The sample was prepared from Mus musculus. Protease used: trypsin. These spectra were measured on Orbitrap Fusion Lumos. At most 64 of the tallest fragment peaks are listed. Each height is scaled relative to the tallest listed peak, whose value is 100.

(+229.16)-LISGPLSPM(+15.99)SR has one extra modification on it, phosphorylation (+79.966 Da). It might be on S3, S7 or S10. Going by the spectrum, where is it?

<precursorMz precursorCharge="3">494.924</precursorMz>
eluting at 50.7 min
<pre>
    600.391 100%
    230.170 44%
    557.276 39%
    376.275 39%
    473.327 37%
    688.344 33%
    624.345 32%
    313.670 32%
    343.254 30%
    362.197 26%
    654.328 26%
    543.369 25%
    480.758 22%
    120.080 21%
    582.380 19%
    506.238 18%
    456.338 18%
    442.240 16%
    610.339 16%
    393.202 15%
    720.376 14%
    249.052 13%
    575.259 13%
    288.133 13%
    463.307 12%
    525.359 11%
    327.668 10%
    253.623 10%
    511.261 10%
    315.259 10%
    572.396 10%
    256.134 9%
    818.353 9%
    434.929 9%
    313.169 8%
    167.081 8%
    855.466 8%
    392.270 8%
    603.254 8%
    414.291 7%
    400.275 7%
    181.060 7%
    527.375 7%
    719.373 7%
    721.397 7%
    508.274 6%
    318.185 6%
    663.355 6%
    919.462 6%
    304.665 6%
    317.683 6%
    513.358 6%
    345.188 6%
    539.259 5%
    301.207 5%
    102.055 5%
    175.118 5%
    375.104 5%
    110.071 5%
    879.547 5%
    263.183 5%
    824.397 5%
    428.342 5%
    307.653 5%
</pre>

The ions y4(2+) at 253.623 and y4 at 506.238 fit S7 and not S10. Supporting ion data: b3 at 543.369 and b4 at 600.391. Fit: S7, not S3. The modification is assigned to S7: (+229.16)-LISGPLS(+79.97)PM(+15.99)SR.

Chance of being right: 99%
Matched peaks:
175.118 y1
506.238 y4
253.623 y4(2+)
343.254 b1
456.338 b2
543.369 b3
600.391 b4
345.188 y3-64
442.240 y4-64
575.259 y5-98
288.133 y5-98(2+)
688.344 y6-98
393.202 y7-98(2+)
525.359 b3-18
582.380 b4-18
879.547 b7-98
315.259 a1
428.342 a2
572.396 a4
230.170 intact tag